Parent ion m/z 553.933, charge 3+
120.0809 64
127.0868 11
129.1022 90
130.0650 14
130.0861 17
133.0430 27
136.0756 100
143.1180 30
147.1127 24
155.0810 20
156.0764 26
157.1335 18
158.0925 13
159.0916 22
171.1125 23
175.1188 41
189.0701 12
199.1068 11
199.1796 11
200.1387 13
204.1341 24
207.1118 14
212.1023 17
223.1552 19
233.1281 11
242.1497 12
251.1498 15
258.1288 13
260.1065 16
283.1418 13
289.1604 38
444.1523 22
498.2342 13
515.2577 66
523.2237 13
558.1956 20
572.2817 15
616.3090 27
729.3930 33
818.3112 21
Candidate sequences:
#1 NPCQDPYILTPENR [99%]
Modifications: none
Formula: C71H110N20O24S
Explained intensity: 42%
Protein: EGF-containing fibulin-like extracellular matrix protein 1 (EFEMP1, Q12805)
Ion assignments: {"imm Y": 136.0756, "y1-NH3": 158.0925, "y1": 175.1188, "b2": 212.1023, "y4++": 258.1288, "y2": 289.1604, "internal PCQD": 444.1523, "y4-NH3": 498.2342, "y4": 515.2577, "b5": 558.1956, "y5": 616.3090, "y6": 729.3930, "b7": 818.3112}

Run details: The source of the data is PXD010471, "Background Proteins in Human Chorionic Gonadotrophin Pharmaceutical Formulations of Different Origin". The biological source of the sample is Homo sapiens. The protein sample was treated with trypsin for digestion. For these measurements the instrument was Q Exactive and fragmentation was done by HCD.